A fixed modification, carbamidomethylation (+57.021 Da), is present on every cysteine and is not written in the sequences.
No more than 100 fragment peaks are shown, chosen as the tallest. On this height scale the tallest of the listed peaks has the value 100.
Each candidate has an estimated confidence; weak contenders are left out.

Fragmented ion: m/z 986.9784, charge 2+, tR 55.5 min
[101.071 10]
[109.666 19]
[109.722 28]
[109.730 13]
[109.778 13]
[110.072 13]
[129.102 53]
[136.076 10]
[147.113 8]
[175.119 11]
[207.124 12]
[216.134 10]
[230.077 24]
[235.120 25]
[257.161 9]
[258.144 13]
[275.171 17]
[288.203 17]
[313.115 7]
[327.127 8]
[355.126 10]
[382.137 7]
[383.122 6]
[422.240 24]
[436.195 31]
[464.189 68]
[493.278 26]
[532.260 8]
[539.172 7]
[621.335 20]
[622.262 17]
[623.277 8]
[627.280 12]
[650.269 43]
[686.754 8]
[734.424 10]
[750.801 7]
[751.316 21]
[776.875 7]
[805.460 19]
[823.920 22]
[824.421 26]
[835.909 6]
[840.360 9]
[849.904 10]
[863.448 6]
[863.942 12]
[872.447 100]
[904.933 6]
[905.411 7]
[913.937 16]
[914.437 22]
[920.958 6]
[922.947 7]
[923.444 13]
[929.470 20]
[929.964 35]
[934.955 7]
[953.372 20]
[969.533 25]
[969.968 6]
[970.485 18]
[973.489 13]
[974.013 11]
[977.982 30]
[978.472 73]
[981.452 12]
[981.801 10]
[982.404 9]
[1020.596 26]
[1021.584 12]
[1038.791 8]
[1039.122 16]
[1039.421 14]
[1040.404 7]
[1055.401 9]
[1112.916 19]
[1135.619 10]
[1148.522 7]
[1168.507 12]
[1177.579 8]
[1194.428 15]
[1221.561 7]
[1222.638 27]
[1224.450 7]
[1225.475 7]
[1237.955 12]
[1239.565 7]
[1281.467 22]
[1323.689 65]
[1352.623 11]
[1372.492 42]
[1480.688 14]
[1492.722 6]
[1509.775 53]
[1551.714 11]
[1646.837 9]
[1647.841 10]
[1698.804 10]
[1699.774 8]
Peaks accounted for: 147.113 y1 +K | 275.171 y2 +Q | 422.240 y3 +F | 493.278 y4 +A | 621.335 y5 +Q | 734.424 y6 +L | 805.460 y7 +A | 1020.596 y9 +SK | 1135.619 y10 +D | 1222.638 y11 +S | 1323.689 y12 +T | 1509.775 y13 +W | 1646.837 y14 +H | 823.920 y14^2 | 872.447 y15^2 +P | 929.470 y16^2 +N | 230.077 b2 +DN | 327.127 b3 +P | 464.189 b4 +H | 650.269 b5 +W | 751.316 b6 +T | 953.372 b8 +SD | 1040.404 b9 +S | 1168.507 b10 +K | 1352.623 b12 +AL | 1480.688 b13 +Q | 1551.714 b14 +A | 1698.804 b15 +F | 849.904 b15^2 | 913.937 b16^2 +Q | 129.102 y1-18 | 257.161 y2-18 | 258.144 y2-17 | 1492.722 y13-17 | 863.448 y15-18^2 | 863.942 y15-17^2 | 920.958 y16-17^2 | 904.933 b16-18^2 | 905.411 b16-17^2 | 436.195 a4 | 977.982 p-18^2 | 978.472 p-17^2 | 207.124 internal PH-28 | 216.134 internal SK | 235.120 internal PH | 101.071 imm Q | 110.072 imm H | 824.421 y14^2 isotope | 914.437 b16^2 isotope | 929.964 y16^2 isotope | 1647.841 y14 isotope
ID: DNPHWTSDSKALQAFQK, probability 99%
Elemental formula: C87H129N25O28 | Monoisotopic mass: 1971.9439 Da | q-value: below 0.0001 | Precursor neutral mass: 1971.942 Da

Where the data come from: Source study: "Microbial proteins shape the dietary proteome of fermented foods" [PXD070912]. Metaproteomic survey of 17 fermented foods, each analysed in triplicate, to measure how much microbial protein contributes to the food proteome. This subset holds three tempeh runs. The digest was prepared with trypsin. Data were collected with HCD fragmentation on Orbitrap Exploris 480.